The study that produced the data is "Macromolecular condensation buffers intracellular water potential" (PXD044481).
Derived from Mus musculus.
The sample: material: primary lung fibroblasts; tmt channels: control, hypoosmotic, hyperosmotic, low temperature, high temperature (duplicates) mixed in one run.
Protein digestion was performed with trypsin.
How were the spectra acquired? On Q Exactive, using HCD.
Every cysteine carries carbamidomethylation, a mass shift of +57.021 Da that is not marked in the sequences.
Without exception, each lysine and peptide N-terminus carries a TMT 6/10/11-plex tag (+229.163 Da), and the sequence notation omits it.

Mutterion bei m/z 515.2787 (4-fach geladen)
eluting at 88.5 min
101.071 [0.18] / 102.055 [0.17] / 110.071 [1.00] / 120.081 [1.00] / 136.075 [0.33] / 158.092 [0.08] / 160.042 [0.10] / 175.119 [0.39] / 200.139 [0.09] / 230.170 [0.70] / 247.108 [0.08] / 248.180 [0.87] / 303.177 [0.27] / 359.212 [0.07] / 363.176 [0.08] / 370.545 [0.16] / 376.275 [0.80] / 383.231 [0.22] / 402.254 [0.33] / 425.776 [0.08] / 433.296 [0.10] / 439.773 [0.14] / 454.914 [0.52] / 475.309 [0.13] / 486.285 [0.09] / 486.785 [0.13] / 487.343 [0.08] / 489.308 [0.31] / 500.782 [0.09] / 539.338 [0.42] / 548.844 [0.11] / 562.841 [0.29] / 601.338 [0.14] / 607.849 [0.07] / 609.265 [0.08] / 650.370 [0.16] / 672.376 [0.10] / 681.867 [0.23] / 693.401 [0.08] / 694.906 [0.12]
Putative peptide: HRLEIVFVSSDQDQR
Confidence in the match: probable, 90%
Explained intensity: 46%; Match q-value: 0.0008; Organism: Mus musculus; Measured neutral mass: 2057.086 Da; Residues the ladder does not order: H1-E4, V8-D13
Peak assignments:
imm F	120.081
imm H	110.071
tag ion	230.170
y1	175.119
b6^2+	489.308
b7^2+	562.841
y2	303.177
b4^2+	383.231
imm Q	101.071
imm E	102.055
b5^2+	439.773
y1-NH3	158.092